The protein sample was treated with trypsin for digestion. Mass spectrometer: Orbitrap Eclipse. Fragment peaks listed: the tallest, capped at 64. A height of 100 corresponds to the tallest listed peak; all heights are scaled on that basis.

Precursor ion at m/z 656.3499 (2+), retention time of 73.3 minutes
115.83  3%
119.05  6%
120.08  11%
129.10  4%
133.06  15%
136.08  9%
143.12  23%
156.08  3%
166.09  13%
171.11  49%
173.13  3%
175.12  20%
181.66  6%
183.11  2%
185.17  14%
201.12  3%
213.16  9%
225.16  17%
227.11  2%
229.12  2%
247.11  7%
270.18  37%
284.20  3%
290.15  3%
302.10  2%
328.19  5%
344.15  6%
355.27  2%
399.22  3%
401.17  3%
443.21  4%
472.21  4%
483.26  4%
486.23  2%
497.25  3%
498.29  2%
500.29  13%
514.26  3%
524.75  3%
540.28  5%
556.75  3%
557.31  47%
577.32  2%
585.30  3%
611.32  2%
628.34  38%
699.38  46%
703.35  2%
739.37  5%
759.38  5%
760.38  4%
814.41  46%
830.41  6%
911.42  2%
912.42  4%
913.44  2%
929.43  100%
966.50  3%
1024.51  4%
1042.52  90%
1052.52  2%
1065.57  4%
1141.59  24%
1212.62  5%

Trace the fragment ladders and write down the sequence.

Precursor m/z 656.3499 at 2+ works out to 1310.685 Da neutral mass.

The y ions, taken from the C-terminus, build up from water plus a proton (19.018):
y1 175.12: +156.10 = R
y2 290.15: +115.03 = D
y4 500.29: +210.14 = tentatively L/I + P, order unknown
y5 557.31: +57.02 = G
y6 628.34: +71.03 = A
y7 699.38: +71.04 = A
y8 814.41: +115.03 = D
y9 929.43: +115.02 = D
y10 1042.52: +113.09 = L/I
y11 1141.59: +99.07 = V
y12 1212.62: +71.03 = A
From: last y ion; to: whole peptide (MH+); difference: 99.07 = V

Series: b; read from: N-terminus; start: a proton (1.007):
b2 171.11: +170.10 = tentatively A + V, or G + L/I, order unknown
b3 270.18: +99.07 = V
b5 498.29: +228.11 = tentatively D + L/I, or E + V, or M + P, order unknown

These steps get as far as VAVLDDAAG(210.14 Da)DR, leaving the gaps open. Leu and Ile weigh the same, so both are written L.

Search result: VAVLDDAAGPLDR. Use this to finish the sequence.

- PL: calculated 210.137, observed 210.14
Whole peptide: calculated 1310.683 Da, measured 1310.685.

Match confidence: 99%
Peak labels:
175.12,y1
290.15,y2
500.29,y4
557.31,y5
628.34,y6
699.38,y7
814.41,y8
929.43,y9
1042.52,y10
1141.59,y11
1212.62,y12
171.11,b2
270.18,b3
498.29,b5
483.26,y4-17
540.28,y5-17
611.32,y6-17
911.42,y9-18
912.42,y9-17
1024.51,y10-18
143.12,a2
185.17,int VL-28
201.12,int LD-28
213.16,int VL
229.12,int LD
284.20,int AVL
302.10,int DDA
328.19,int VLD
344.15,int LDD
399.22,int AVLD
443.21,int VLDD
Likely co-fragmented peptide: VM(ox)VNIIEQAAAH, charge 2, m/z 656.34; its peaks: y1 156.08, y2 227.11, b2 247.11, y5 497.25, y7 739.37, y9 966.50, y10 1065.57